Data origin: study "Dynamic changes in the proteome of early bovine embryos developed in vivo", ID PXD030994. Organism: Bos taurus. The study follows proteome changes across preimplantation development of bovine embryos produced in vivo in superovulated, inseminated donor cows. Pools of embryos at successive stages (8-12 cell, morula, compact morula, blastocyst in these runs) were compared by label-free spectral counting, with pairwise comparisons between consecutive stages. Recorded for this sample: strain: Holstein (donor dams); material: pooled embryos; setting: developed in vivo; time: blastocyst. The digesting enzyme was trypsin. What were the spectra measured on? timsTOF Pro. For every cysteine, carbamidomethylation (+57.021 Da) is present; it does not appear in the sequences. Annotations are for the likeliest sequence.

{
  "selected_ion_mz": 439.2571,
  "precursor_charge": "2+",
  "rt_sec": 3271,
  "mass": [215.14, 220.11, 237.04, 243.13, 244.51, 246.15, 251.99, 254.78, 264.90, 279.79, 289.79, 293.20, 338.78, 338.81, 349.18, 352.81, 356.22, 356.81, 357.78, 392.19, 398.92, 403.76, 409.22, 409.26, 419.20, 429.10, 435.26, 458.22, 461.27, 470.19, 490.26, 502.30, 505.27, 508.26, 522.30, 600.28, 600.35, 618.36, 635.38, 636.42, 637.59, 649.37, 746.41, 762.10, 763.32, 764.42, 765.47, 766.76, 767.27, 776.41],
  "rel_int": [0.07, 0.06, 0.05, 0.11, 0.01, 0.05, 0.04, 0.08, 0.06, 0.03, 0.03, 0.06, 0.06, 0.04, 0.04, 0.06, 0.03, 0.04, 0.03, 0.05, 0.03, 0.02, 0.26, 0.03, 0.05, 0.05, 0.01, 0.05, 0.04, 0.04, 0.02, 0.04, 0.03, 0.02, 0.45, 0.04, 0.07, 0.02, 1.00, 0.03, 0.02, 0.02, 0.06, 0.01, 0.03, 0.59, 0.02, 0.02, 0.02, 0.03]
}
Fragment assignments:
y2+ +AR 246.15
y3+ +Y 409.22
y4+ +L 522.30
y5+ +L 635.38
y6+ +E 764.42
b2+ +IE 243.13
y3-NH3+ 392.19
y4-NH3+ 505.27
y5-NH3+ 618.36
y6-H2O+ 746.41
a2+ 215.14
int LLYA 461.27
Peptide: IELLYAR
Reliability: 0.70
Alternatives: -